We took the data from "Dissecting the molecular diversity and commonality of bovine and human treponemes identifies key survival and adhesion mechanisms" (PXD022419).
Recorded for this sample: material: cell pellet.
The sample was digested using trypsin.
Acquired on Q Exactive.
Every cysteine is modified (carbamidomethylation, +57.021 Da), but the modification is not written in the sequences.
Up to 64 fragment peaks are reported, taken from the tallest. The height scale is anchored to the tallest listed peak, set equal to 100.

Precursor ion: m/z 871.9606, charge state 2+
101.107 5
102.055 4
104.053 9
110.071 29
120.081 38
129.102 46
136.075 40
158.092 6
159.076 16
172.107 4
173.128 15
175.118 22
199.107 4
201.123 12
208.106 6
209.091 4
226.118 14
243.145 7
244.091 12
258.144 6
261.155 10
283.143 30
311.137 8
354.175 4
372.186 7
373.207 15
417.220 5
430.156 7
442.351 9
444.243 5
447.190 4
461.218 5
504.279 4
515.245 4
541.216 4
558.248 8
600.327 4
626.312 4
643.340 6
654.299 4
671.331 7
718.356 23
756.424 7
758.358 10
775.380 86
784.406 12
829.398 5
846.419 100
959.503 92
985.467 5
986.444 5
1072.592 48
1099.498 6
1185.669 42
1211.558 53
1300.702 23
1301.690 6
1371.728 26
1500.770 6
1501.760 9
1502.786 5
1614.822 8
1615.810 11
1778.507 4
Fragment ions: y1 175.118, y4 417.220, y7 718.356, y8 775.380, y9 846.419, y10 959.503, y11 1072.592, y12 1185.669, y13 1300.702, y14 1371.728, y15 1500.770, y16 1614.822, b2 243.145, b3 372.186, b5 558.248, b6 671.331, b7 784.406, y1-NH3 158.092, y8-NH3 758.358, y9-NH3 829.398, b2-NH3 226.118, b3-H2O 354.175, b5-NH3 541.216, b6-NH3 654.299, b10-H2O++ 504.279, a1 101.107, a6 643.340, a7 756.424, internal NE 244.091, internal NEAD 430.156, imm(E) 102.055, imm(F) 120.081
Sequence: KNEADLLIAGPGFNAGR (0.99)
PTMs: none
Elemental formula: C76H123N23O24
Explained intensity: 63%
Bonds covered: 12 of 16
Protein: Glycine/betaine/sarcosine/D-proline reductase family selenoprotein B (HMPREF9195_00486, A0AA87TFR0)
Protein positions: 76-92
Order not shown by the fragments: P11-F13, N14-G16